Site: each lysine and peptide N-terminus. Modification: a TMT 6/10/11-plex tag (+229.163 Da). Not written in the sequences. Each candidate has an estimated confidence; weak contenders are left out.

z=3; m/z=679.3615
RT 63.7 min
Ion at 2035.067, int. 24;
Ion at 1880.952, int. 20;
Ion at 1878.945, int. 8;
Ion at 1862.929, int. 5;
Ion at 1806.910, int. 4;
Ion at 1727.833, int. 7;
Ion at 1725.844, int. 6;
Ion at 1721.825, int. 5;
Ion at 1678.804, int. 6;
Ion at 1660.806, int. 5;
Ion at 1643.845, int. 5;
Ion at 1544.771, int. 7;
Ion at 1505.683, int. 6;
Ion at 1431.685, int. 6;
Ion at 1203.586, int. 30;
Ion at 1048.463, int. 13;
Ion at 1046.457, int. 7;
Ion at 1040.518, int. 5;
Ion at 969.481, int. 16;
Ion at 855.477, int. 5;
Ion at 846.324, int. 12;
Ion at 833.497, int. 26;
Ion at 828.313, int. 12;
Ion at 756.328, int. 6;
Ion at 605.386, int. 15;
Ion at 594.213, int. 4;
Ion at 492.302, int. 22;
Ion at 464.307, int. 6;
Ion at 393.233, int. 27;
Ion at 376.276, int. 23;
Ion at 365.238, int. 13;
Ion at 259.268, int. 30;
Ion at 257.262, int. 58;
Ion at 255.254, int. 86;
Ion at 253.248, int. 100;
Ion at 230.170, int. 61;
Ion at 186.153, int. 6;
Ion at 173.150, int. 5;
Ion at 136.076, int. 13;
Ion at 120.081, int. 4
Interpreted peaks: -
Top hit: no confident match
Measured neutral mass: 2035.063 Da

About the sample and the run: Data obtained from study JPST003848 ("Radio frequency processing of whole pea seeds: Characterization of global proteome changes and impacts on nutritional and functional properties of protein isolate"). The sample is from Lathyrus oleraceus subsp. oleraceus. Experimental condition: material: seed protein isolate. Enzymatic digestion was performed using trypsin. The instrument was Q Exactive.